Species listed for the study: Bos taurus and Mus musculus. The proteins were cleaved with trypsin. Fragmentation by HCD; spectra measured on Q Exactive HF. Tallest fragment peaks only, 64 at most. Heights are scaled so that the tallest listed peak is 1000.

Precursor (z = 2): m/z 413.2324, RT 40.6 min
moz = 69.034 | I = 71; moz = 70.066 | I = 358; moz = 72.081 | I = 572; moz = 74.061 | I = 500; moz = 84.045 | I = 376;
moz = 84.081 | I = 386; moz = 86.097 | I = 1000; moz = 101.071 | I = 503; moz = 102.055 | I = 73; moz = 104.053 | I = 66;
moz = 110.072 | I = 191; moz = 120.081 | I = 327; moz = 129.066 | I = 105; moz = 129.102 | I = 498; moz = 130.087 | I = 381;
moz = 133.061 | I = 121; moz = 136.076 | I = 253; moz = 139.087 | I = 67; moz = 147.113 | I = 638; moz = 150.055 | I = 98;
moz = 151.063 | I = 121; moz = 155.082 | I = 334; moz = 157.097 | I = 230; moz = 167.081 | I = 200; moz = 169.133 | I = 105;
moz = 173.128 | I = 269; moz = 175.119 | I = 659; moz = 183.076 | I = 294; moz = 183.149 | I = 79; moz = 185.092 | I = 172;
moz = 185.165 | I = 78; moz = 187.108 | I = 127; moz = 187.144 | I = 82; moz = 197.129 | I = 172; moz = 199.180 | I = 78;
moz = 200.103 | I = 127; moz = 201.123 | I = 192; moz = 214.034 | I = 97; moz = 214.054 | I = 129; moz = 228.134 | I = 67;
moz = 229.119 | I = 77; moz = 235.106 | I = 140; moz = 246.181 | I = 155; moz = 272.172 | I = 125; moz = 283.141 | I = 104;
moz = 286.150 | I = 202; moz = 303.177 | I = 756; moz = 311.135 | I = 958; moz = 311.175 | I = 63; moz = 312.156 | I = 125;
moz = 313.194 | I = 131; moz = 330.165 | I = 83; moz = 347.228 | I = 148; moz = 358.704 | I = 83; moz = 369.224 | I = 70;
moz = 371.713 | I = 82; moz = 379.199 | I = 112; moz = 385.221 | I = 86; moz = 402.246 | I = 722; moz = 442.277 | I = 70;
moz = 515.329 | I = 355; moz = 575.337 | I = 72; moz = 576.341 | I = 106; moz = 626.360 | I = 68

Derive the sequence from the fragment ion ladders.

With m/z 413.2324 and charge 2+, the precursor has a neutral mass of 824.450 Da.

Series: y; read from: C-terminus; start: water plus a proton (19.018):
y1 175.119: +156.101 = R
y2 303.177: +128.058 = Q
y3 402.246: +99.069 = V
y4 515.329: +113.083 = L/I
From the last y ion to the intact peptide (MH+): 310.13 = possibly F + Y

The b series goes from the N-terminus, and its starting value is a proton (1.007):
b(n) 183.076: +182.069 = residues left unassigned
b(n) 311.135: +128.059 = Q

The steps fix (182.069 Da)QLVQR, where a mass stands for residues that they leave open. L = Leu or Ile.

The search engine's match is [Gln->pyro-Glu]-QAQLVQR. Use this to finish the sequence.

[Gln->pyro-Glu]-QA accounts for the 182.069 gap (calc. 182.069).
Its calculated mass is 824.450 Da, and the precursor gives 824.450.

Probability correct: 98%
Marked peaks:
mz,ion
86.10,imm. L/I
311.14,b3+
303.18,y2+
402.25,y3+
175.12,y1+
72.08,imm. V
101.07,imm. Q
84.05,a1+
515.33,y4+
155.08,a2+
183.08,b2+
286.15,y2-NH3+
200.10,internal AQ
283.14,a3+
385.22,y3-NH3+
626.36,y5-NH3+
228.13,internal VQ